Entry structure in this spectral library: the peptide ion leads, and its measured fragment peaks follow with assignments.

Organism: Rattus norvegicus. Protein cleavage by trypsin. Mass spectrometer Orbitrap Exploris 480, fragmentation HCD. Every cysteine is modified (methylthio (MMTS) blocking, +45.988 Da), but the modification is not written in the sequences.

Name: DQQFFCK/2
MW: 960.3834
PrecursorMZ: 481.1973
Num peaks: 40
110.071 35
120.081 97 imm F
129.065 19
129.102 62 y1-H2O+
130.086 38 y1-NH3+
133.061 100
136.076 67
143.118 24
147.113 76 y1+
157.134 35
175.119 46
185.165 15
187.144 20
201.124 15
209.056 15
226.082 14 b2-H2O+
227.066 25 b2-NH3+
244.093 49 b2+
244.165 17
295.145 13 internal-FF
296.109 84 y2+
372.154 13 b3+
391.193 60
407.128 15
434.158 18
443.177 55 y3+
463.685 14
561.302 26
590.244 60 y4+
661.344 13
700.287 22
701.277 52 y5-NH3+
702.291 14
708.406 14
718.297 46 y5+
734.359 17
735.379 14
776.367 23
829.334 23 y6-NH3+
833.354 14
Match confidence: very high

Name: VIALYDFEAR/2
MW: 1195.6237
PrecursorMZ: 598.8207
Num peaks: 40
120.081 22 imm F
129.103 6
136.076 15 imm Y
143.118 55
147.113 7
157.133 11
171.113 26
175.119 7 y1+
185.133 9
185.165 76 a2+
213.160 46 b2+
223.109 7
244.166 46
246.155 7 y2+
249.160 5 internal-LY-CO
259.092 7
277.152 6 internal-LY
284.197 29 b3+
300.156 6
383.193 8
411.187 9
474.218 6
482.226 9
488.261 8
522.267 14 y4+
581.334 7
601.340 10
621.286 13
637.295 23 y5+
714.425 9
768.351 17
785.465 13
800.356 51 y6+
846.457 12
897.395 13
898.417 6
913.441 31 y7+
984.478 100 y8+
1026.441 15
1097.558 6 y9+
Match confidence: very high

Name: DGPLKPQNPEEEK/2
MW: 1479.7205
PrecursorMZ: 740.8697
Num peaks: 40
110.071 6
129.102 31 y1-H2O+
147.112 12 y1+
175.118 22
253.165 7
270.108 35 b3+
276.154 10 y2+
339.240 5 internal-PLK
355.197 28 a4+
383.190 11 b4+
549.775 11 y9++
631.292 17 y5+
654.842 8 y11++
680.416 5
683.350 38 y12++
695.304 6
700.301 7
709.309 19
718.347 6
719.346 7
722.439 7
723.435 16
728.317 5 y6-NH3+
731.362 18
731.852 18 prec-H2O++
732.845 5
733.346 10
745.337 7 y6+
850.441 9 b8+
970.447 100 y8+
1047.490 5
1048.498 11
1094.495 5
1095.514 6
1098.538 9 y9+
1209.515 7
1210.538 14
1211.570 5
1305.599 11
1334.630 6 b12+
Match confidence: very high

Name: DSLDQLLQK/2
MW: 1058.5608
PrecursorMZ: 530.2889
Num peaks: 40
110.071 42
120.081 96
129.102 33 y1-H2O+
130.050 12
130.086 27 y1-NH3+
136.076 48
147.113 49 y1+
173.129 22
175.071 49 a2+
175.119 46
185.091 16
199.181 64
201.123 25
203.066 34 b2+
227.176 71
244.093 15
257.161 12 y2-H2O+
258.143 26 y2-NH3+
275.172 29 y2+
285.134 14
298.140 21 b3-H2O+
357.176 22 internal-LDQ
388.257 22 y3+
448.214 13
470.265 13 internal-LDQL
501.341 13 y4+
512.296 21
513.289 15
519.253 25
568.248 15
612.378 15 y5-NH3+
629.401 30 y5+
632.341 19
705.358 12
719.369 77
727.401 13 y6-NH3+
744.424 100 y6+
832.453 71
857.511 30 y7+
945.536 12
Match confidence: very high

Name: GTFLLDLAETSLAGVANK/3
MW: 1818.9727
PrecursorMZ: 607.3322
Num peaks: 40
110.072 4
120.081 50 imm F
129.102 9 y1-H2O+
136.076 4
147.113 11 y1+
177.102 49
185.165 21
201.123 4
205.097 54
213.160 10
221.128 10
233.165 5
260.197 9
261.157 7 y2+
273.160 10
288.134 8 b3-H2O+
318.181 65
320.109 5
332.193 7 y3+
373.281 4
391.147 6
417.248 6
488.282 15 y5+
504.229 5
510.223 6
522.270 4 y11-NH3++
538.214 8
559.320 16 y6+
579.300 21
623.306 4
637.285 4
650.337 33
651.332 10
672.402 5 y7+
759.440 7 y8+
797.404 100
860.488 5 y9+
896.473 51
989.537 4 y10+
1009.558 17
Match confidence: very high